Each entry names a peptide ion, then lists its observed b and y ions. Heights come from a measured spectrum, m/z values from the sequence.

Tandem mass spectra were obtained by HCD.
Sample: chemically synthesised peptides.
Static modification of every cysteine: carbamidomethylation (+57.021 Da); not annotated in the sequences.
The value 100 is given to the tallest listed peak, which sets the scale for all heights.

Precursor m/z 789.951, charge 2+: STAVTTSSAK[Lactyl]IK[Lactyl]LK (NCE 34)
(147.113, 51) = y1
(189.087, 20) = b2
(260.124, 100) = b3
(260.197, 31) = y2
(359.193, 49) = b4
(460.240, 15) = b5
(460.313, 87) = y3
(561.288, 12) = b6
(573.397, 37) = y4
(773.513, 28) = y5
(844.550, 13) = y6
(931.582, 41) = y7
(1018.614, 46) = y8
(1119.662, 38) = y9
(1220.710, 54) = y10

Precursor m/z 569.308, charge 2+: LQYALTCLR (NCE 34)
(175.119, 32) = y1
(242.150, 39) = b2
(288.203, 4) = y2
(405.213, 7) = b3
(448.234, 5) = y3
(476.250, 3) = b4
(549.281, 21) = y4
(662.365, 22) = y5
(733.403, 34) = y6
(896.466, 100) = y7
(1024.524, 5) = y8

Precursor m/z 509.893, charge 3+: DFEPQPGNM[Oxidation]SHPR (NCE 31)
(175.119, 10) = y1
(205.119, 2) = y3^2+
(248.635, 2) = y4^2+
(263.103, 53) = b2
(272.172, 25) = y2
(322.153, 2) = y5^2+
(379.174, 3) = y6^2+
(392.145, 10) = b3
(407.685, 5) = y7^2+
(409.231, 3) = y3
(456.211, 100) = y8^2+
(496.263, 8) = y4
(520.241, 1) = y9^2+
(568.767, 16) = y10^2+
(633.288, 1) = y11^2+
(643.298, 2) = y5
(757.341, 4) = y6
(814.362, 6) = y7
(911.415, 52) = y8
(1039.474, 1) = y9

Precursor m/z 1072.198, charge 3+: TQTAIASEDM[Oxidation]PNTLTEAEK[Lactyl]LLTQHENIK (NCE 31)
(147.113, 21) = y1
(230.114, 100) = b2
(260.197, 8) = y2
(331.161, 43) = b3
(402.198, 71) = b4
(503.282, 18) = y4
(515.282, 28) = b5
(586.320, 17) = b6
(640.341, 30) = y5
(712.891, 5) = y11^2+
(768.400, 9) = y6
(802.394, 1) = b8
(863.455, 3) = y14^2+
(869.448, 33) = y7
(917.421, 1) = b9
(982.532, 20) = y8
(1027.542, 2) = y17^2+
(1060.489, 2) = b19^2+
(1064.456, 9) = b10
(1076.068, 57) = y18^2+
(1095.616, 2) = y9
(1149.586, 16) = y19^2+
(1207.099, 7) = y20^2+
(1224.097, 6) = b22^2+
(1271.621, 10) = y21^2+
(1295.732, 13) = y10
(1315.137, 33) = y22^2+
(1350.655, 57) = y23^2+
(1376.600, 5) = b13
(1407.197, 27) = y24^2+
(1442.716, 19) = y25^2+
(1493.240, 22) = y26^2+
(1495.812, 7) = y12
(1624.854, 19) = y13
(1725.902, 14) = y14
(1940.033, 1) = y16

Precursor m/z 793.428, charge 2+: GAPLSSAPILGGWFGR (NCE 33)
(129.066, 1) = b2
(175.119, 5) = y1
(226.119, 11) = b3
(232.140, 2) = y2
(339.203, 3) = b4
(379.209, 3) = y3
(426.235, 3) = b5
(501.780, 2) = y9^2+
(513.267, 1) = b6
(565.288, 1) = y4
(584.304, 3) = b7
(622.310, 2) = y5
(679.331, 12) = y6
(729.399, 3) = y14^2+
(792.415, 9) = y7
(905.499, 3) = y8
(1002.552, 100) = y9
(1073.589, 17) = y10
(1160.621, 25) = y11
(1247.653, 42) = y12
(1360.737, 8) = y13
(1457.790, 2) = y14

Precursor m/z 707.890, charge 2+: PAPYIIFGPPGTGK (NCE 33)
(147.113, 4) = y1
(169.097, 35) = b2
(204.134, 5) = y2
(266.150, 9) = b3
(305.182, 4) = y3
(362.203, 4) = y4
(429.213, 19) = b4
(459.256, 20) = y5
(542.297, 13) = b5
(556.309, 98) = y6
(613.330, 99) = y7
(623.845, 9) = y12^2+
(655.381, 4) = b6
(659.364, 1) = y13^2+
(760.399, 100) = y8
(802.450, 1) = b7
(859.471, 2) = b8
(873.483, 87) = y9
(986.567, 52) = y10
(1149.630, 22) = y11
(1246.683, 31) = y12
(1317.720, 5) = y13

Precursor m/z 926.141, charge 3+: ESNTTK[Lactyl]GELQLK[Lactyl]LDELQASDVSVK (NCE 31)
(147.113, 49) = y1
(333.213, 100) = y3
(634.341, 56) = y6
(705.378, 45) = y7
(833.436, 50) = y8
(919.400, 36) = b8
(946.520, 23) = y9
(1032.484, 7) = b9
(1075.563, 23) = y10
(1160.543, 24) = b10
(1190.590, 98) = y11
(1273.627, 58) = b11
(1303.674, 10) = y12

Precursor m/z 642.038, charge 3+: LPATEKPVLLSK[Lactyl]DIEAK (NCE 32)
(147.113, 25) = y1
(211.144, 15) = b2
(218.150, 17) = y2
(282.181, 6) = b3
(288.155, 6) = y5^2+
(347.193, 4) = y3
(369.213, 4) = b7^2+
(388.213, 1) = y6^2+
(418.747, 8) = b8^2+
(431.729, 5) = y7^2+
(460.277, 8) = y4
(475.289, 8) = b9^2+
(488.271, 5) = y8^2+
(512.271, 5) = b5
(544.814, 1) = y9^2+
(575.304, 12) = y5
(640.366, 7) = b6
(642.874, 100) = y11^2+
(737.419, 1) = b7
(775.420, 14) = y6
(821.967, 12) = y14^2+
(836.488, 7) = b8
(857.485, 34) = y15^2+
(862.452, 37) = y7
(906.012, 9) = y16^2+
(949.572, 9) = b9
(975.536, 23) = y8
(1062.656, 2) = b10
(1088.620, 5) = y9
(1187.688, 2) = y10
(1284.741, 9) = y11
(1412.836, 1) = y12
(1541.879, 1) = y13

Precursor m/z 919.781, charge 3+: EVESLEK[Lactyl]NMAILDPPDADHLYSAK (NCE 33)
(147.113, 7) = y1
(218.150, 3) = y2
(229.118, 15) = b2
(305.182, 8) = y3
(358.161, 7) = b3
(445.193, 2) = b4
(468.245, 9) = y4
(501.243, 2) = b8^2+
(558.770, 19) = y10^2+
(566.763, 2) = b9^2+
(581.329, 3) = y5
(607.296, 75) = y11^2+
(687.320, 2) = b6
(718.388, 15) = y6
(833.415, 4) = y7
(887.436, 2) = b7
(904.452, 10) = y8
(1001.479, 8) = b8
(1019.479, 8) = y9
(1020.478, 5) = b18^2+
(1116.532, 30) = y10
(1132.519, 4) = b9
(1203.556, 4) = b10
(1213.585, 100) = y11
(1328.612, 11) = y12
(1441.696, 7) = y13
(1554.780, 3) = y14

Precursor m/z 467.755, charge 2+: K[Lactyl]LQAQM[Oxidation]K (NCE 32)
(147.113, 14) = y1
(257.155, 1) = b4^2+
(294.148, 36) = y2
(314.207, 58) = b2
(321.184, 1) = b5^2+
(367.697, 2) = y6^2+
(422.207, 9) = y3
(442.266, 33) = b3
(493.244, 51) = y4
(513.303, 6) = b4
(621.302, 100) = y5
(641.362, 5) = b5
(734.387, 42) = y6
(788.397, 1) = b6

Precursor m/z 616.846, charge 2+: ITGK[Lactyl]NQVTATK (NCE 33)
(147.113, 16) = y1
(215.139, 31) = b2
(248.160, 23) = y2
(272.160, 1) = b3
(319.198, 21) = y3
(357.693, 1) = b6^2+
(420.245, 47) = y4
(472.277, 4) = b4
(481.269, 8) = y8^2+
(509.780, 4) = y9^2+
(519.314, 19) = y5
(560.304, 15) = y10^2+
(586.320, 2) = b5
(647.372, 14) = y6
(714.378, 2) = b6
(761.415, 66) = y7
(813.446, 1) = b7
(961.531, 13) = y8
(1018.553, 100) = y9
(1119.600, 43) = y10

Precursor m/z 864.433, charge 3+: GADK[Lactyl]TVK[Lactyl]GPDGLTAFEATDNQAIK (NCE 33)
(129.066, 3) = b2
(147.113, 40) = y1
(244.093, 9) = b3
(260.197, 17) = y2
(331.234, 12) = y3
(444.209, 23) = b4
(459.293, 8) = y4
(495.249, 6) = y9^2+
(545.257, 23) = b5
(573.336, 32) = y5
(585.786, 5) = b11^2+
(644.325, 29) = b6
(688.362, 22) = y6
(789.410, 58) = y7
(844.441, 26) = b7
(860.447, 100) = y8
(901.463, 6) = b8
(989.490, 72) = y9
(1113.542, 11) = b10
(1136.558, 64) = y10
(1170.564, 10) = b11
(1207.595, 36) = y11
(1308.643, 31) = y12
(1455.733, 5) = b14

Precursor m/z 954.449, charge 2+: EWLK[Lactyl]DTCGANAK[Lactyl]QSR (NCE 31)
(175.119, 15) = y1
(262.151, 31) = y2
(316.129, 100) = b2
(390.210, 38) = y3
(582.775, 1) = y10^2+
(590.326, 28) = y4
(629.329, 4) = b4
(659.790, 2) = b11^2+
(661.363, 24) = y5
(744.356, 5) = b5
(759.848, 3) = b12^2+
(775.406, 34) = y6
(796.888, 1) = y13^2+
(845.404, 2) = b6
(846.443, 18) = y7
(903.464, 60) = y8
(1005.435, 1) = b7
(1062.456, 1) = b8
(1133.493, 1) = b9
(1318.573, 10) = b11
(1479.686, 1) = y12
(1518.689, 4) = b12

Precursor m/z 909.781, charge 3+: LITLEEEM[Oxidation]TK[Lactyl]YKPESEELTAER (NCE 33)
(175.119, 24) = y1
(227.175, 30) = b2
(328.223, 24) = b3
(476.246, 6) = y4
(580.775, 9) = y10^2+
(589.330, 7) = y5
(644.823, 10) = y11^2+
(718.373, 5) = y6
(934.448, 14) = y8
(1160.543, 100) = y10
(1276.634, 4) = b10
(1288.638, 31) = y11
(1451.701, 20) = y12